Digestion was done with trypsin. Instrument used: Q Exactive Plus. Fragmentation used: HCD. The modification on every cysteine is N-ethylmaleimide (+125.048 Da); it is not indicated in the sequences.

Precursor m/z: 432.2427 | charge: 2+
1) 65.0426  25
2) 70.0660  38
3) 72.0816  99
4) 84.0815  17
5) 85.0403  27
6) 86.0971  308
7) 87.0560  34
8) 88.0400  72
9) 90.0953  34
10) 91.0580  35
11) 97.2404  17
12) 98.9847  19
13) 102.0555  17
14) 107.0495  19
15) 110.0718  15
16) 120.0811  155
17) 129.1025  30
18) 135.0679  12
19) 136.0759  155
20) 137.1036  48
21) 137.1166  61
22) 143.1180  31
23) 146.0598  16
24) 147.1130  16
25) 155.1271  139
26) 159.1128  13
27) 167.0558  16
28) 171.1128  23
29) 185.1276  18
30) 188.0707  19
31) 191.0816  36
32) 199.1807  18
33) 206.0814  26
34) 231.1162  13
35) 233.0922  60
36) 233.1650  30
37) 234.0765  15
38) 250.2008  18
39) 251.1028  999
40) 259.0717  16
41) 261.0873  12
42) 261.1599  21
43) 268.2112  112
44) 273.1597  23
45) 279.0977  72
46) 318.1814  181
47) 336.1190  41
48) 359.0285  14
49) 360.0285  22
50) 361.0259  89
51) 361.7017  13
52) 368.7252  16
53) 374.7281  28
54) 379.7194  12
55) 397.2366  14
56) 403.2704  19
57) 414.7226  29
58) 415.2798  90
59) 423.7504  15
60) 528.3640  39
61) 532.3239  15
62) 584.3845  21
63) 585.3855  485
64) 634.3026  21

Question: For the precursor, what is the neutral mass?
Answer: It is 862.471 Da, since (m/z − 1.00728) × 2 gives that value.

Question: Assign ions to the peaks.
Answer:
155.1271: y1
268.2112: y2
415.2798: y3
528.3640: y4
585.3855: y5
374.7281: y6++
279.0977: b2
336.1190: b3
137.1166: y1-H2O
250.2008: y2-H2O
261.0873: b2-H2O
88.0400: a1
251.1028: a2
143.1180: internal GL-CO
171.1128: internal GL
233.1650: internal LF-CO
261.1599: internal LF
318.1814: internal GLF
86.0971: imm. L/I
120.0811: imm. F
136.0759: imm. Y

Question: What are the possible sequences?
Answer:
1. DYGLFLK[+8.0142] - 99%